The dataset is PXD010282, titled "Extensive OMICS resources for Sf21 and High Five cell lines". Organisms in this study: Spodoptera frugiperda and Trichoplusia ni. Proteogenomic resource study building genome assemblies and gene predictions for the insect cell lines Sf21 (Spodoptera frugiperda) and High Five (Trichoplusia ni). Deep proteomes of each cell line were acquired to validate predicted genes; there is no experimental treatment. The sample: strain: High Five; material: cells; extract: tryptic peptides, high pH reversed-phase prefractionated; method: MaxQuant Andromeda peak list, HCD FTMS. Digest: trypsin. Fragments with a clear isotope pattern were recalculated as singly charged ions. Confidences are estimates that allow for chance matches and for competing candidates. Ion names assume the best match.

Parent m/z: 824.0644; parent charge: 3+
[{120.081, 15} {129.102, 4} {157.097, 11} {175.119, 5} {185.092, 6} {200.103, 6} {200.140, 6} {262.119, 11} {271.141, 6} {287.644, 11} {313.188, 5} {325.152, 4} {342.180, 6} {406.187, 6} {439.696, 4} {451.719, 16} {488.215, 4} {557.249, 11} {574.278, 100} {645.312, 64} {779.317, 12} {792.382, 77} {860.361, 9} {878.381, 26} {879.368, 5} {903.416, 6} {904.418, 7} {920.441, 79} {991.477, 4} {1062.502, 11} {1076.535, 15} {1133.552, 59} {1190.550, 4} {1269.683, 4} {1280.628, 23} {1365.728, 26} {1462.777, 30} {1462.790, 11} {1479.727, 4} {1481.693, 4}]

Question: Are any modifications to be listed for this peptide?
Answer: Yes, record carbamidomethylation on C7 and carbamidomethylation on C22.

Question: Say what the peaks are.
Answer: 574.278: y5 | 920.441: y8 | 792.382: y7 | 645.312: y6 | 1133.552: y11 | 878.381: b9 | 1280.628: y12 | 120.081: F immonium | 1076.535: y10 | 779.317: b8 | 157.097: int(GV) | 262.119: int(FGG) | 1062.502: b11 | 557.249: y5-NH3 | 287.644: y5++ | 860.361: b9-H2O | 904.418: y8-NH3 isotope | 406.187: y3 | 200.103: b2 | 903.416: y8-NH3 | 271.141: b3 | 342.180: b4 | 175.119: y1 | 313.188: int(LAQ) | 1190.550: b12 | 1479.727: y14 | 991.477: b10 | 129.102: int(GV-CO) | 325.152: b4-NH3 | 488.215: b5-NH3

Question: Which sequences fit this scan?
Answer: QAAAYGC[Carbamidomethyl]GVLAQFGGVQFAPAC[Carbamidomethyl]AR
Confidence: secure

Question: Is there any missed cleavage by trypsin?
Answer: Zero.

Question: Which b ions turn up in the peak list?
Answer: b2, b3, b4, b8, b9, b10, b11 and b12.